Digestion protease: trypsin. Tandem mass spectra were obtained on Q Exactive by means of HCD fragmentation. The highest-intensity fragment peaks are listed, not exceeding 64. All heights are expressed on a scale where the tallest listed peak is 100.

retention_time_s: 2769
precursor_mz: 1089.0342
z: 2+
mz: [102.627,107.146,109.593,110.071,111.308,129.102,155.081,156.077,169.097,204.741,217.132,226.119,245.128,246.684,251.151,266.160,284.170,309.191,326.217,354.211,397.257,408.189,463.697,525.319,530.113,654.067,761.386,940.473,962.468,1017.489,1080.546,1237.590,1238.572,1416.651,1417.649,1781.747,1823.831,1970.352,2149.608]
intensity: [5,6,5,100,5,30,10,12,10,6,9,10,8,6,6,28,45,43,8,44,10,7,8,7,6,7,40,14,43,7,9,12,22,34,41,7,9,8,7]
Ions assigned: 284.170 -> y2 +HK | 397.257 -> y3 +L | 525.319 -> y4 +Q | 940.473 -> y9 | 1416.651 -> y13 | 1823.831 -> y16 +PFY | 354.211 -> b4 | 761.386 -> b7 +PFY | 1237.590 -> b11 | 129.102 -> y1-H2O | 266.160 -> y2-H2O | 169.097 -> b2-NH3 | 326.217 -> a4 | 155.081 -> internal-GP | 217.132 -> internal-PF-CO | 226.119 -> internal-GPA | 245.128 -> internal-PF | 251.151 -> internal-LH | 408.189 -> internal-PFY | 110.071 -> imm(H) | 1417.649 -> y13 isotope
ID: KGPAPFYPLEDGTAGEQLHK and a sodium ion in place of a proton (+21.982 Da), position not fixed by the fragments
Est. probability: 40%